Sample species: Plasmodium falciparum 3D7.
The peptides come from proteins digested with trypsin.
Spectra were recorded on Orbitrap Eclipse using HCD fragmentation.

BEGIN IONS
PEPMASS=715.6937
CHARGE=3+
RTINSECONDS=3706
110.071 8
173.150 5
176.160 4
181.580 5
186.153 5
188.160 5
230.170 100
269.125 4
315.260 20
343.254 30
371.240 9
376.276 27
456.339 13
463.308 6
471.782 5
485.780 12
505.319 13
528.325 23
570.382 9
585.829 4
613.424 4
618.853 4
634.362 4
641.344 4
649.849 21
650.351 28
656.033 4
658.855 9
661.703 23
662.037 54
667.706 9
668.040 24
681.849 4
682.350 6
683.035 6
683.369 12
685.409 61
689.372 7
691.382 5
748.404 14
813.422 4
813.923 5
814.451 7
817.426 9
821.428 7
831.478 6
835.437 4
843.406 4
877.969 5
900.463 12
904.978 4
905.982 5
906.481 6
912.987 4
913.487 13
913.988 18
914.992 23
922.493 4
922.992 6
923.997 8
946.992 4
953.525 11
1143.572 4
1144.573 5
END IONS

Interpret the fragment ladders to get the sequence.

In neutral form, the 3+ precursor at m/z 715.6937 has a mass of 2144.059 Da.

y series read C-terminus first; origin at water plus a proton (19.018):
y1 376.276: +357.258 = K(+229.16)
y2 505.319: +129.043 = E
y3 634.362: +129.043 = E
y4 691.382: +57.020 = G
y5 748.404: +57.022 = G
The whole peptide (MH+) lies 1396.66 above the last y ion, matching residues not identified by this step

Stepping through the b ions from the N-terminus, beginning from a proton (1.007):
b1 343.254: +342.247 = L/I with the terminal +229.16
b2 456.339: +113.085 = L/I
b3 570.382: +114.043 = N
b4 685.409: +115.027 = D
b5 814.451: +129.042 = E

Across the two ladders, b 814.451 to the complement of y 748.404: 583.22 = residues not identified by this step

What the steps support is [TMT6plex]-LLNDE[583.22 Da]GGEEK[TMT6plex]; they leave the rest open. L stands for leucine or isoleucine, which have the same mass.

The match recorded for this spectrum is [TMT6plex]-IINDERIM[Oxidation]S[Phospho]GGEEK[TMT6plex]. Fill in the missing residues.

RIM[Oxidation]S[Phospho] weighs 583.219, for the gap of 583.22.
Whole peptide: calculated 2144.059 Da, measured 2144.059.

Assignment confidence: very strong, 99%
Fragment matches: 230.170 -> whole tag | 315.260 -> a1+ | 343.254 -> b1+ | 376.276 -> y1+ | 456.339 -> b2+ | 485.780 -> b6++ | 505.319 -> y2+ | 570.382 -> b3+ | 634.362 -> y3+ | 650.351 -> b9-H3PO4++ | 681.849 -> y10-H3PO4++ | 682.350 -> y10-H3PO4++ isotope | 683.035 -> precursor-H3PO4+++ | 683.369 -> precursor-H3PO4+++ isotope | 685.409 -> b4+ | 691.382 -> y4+ | 748.404 -> y5+ | 814.451 -> b5+ | 817.426 -> y6-H3PO4+ | 953.525 -> b6-NH3+